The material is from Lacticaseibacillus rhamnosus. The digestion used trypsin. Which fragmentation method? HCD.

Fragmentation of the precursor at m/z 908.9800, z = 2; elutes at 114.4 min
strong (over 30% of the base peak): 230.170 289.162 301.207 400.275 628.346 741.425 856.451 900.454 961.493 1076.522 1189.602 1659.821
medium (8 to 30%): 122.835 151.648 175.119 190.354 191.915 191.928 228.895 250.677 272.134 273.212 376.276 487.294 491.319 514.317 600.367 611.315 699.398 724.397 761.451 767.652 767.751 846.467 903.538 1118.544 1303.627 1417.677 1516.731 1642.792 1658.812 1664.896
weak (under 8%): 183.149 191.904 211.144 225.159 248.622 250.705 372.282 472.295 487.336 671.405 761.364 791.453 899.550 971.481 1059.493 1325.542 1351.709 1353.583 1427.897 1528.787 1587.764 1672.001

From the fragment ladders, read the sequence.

A neutral mass of 1815.945 Da follows from the precursor at m/z 908.9800 with charge 2+.

y ladder, read from the C-terminal end, beginning with water plus a proton (19.018):
y1 175.119: +156.101 = R
y2 289.162: +114.043 = N
y(n) 628.346: +339.184 = an unread stretch
y(n) 741.425: +113.079 = L/I
y(n) 856.451: +115.026 = D
y(n) 971.481: +115.030 = D
y(n) 1118.544: +147.063 = F
y(n) 1303.627: +185.083 = a gap (could be A + N, or G + Q, in either order)
y(n) 1417.677: +114.050 = N
y(n) 1516.731: +99.054 = V
The gap from the last y ion to the whole peptide (MH+) is 300.22, which corresponds to A with the terminal +229.16

b ladder (N-terminus first), start = proton (1.007):
b1 301.207: +300.200 = A with the terminal +229.16
b2 400.275: +99.068 = V
b3 514.317: +114.042 = N
b5 699.398: +185.081 = a gap (could be A + N, or G + Q, in either order)
b6 846.467: +147.069 = F
b7 961.493: +115.026 = D
b8 1076.522: +115.029 = D
b9 1189.602: +113.080 = L/I
b(n) 1528.787: +339.185 = an unread stretch
Whole peptide (MH+, less water) minus the last b ion: 270.16 = a gap (could be N + R, in either order)

Partial sequence: [TMT6plex]-AVN<185.081>FDDL<339.185>NR. Mass does not tell L from I, so L stands for either.

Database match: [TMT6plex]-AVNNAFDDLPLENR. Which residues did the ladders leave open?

185.081: NA, 185.080 by calculation
339.185: PLE, 339.179 by calculation
Peptide mass: 1815.932 Da (calculated).

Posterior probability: 99%
Matched peaks:
741.425  y6
1076.522  b8
230.170  intact tag
628.346  y5
900.454  parent-NH3 2+
289.162  y2
301.207  b1
1189.602  b9
961.493  b7
856.451  y7
400.275  b2
699.398  b5
1417.677  y12
514.317  b3
273.212  a1
175.119  y1
1516.731  y13
846.467  b6
272.134  y2-NH3
1118.544  y9
1303.627  y11
611.315  y5-NH3
724.397  y6-NH3
971.481  y8
183.149  internal LP-CO
372.282  a2
1528.787  b12
1059.493  b8-NH3
211.144  internal LP
671.405  a5